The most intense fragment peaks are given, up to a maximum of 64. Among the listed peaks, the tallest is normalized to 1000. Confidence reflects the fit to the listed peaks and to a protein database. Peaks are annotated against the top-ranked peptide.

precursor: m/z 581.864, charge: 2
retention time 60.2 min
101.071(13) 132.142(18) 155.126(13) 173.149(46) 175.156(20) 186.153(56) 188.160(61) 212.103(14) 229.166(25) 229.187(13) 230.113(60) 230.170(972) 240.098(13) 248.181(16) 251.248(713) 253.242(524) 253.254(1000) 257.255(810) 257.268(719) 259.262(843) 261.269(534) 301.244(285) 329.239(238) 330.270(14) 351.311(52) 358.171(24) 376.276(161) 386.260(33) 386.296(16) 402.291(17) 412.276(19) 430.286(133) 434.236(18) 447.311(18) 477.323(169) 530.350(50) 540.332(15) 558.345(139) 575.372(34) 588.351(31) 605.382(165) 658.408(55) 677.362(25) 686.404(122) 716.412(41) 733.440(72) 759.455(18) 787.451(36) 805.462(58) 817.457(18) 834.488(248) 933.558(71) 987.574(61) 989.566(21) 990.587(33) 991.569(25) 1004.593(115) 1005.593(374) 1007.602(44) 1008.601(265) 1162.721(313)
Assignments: {"y1 +K[+229.1629]": 376.28, "y2 +A": 447.31, "y4 +AS": 605.38, "y6 +AE": 805.46, "b3 +[+229.1629]-KAE": 558.35, "b5 +AS": 716.41, "b6 +A": 787.45, "y2-17": 430.29, "y4-17": 588.35, "b2-17": 412.28, "b3-18": 540.33, "a1": 330.27, "a3": 530.35, "a6": 759.46, "prec": 1162.72, "tag ion": 230.17}
Possible peptides:
1. [+229.1629]-KAEASAK[+229.1629], 45%
2. K[+229.1629]AEASAK[+229.1629], 15%
Too few site-determining ions to place the modification firmly.
Observed mass: 1161.713 Da

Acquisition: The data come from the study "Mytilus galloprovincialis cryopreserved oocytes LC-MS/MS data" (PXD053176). Taxonomy: Mytilus galloprovincialis. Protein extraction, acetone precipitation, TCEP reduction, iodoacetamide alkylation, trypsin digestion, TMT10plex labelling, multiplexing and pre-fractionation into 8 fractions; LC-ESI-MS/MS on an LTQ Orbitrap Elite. Experimental condition: material: oocytes; multiplexed conditions: seawater control, DMSO 1.5 M, ethylene glycol 1.5 M, each cryoprotectant with flash freezing or monitored slow freezing; fraction: 5. Protease for the digest: trypsin. Instrument | LTQ Orbitrap Elite.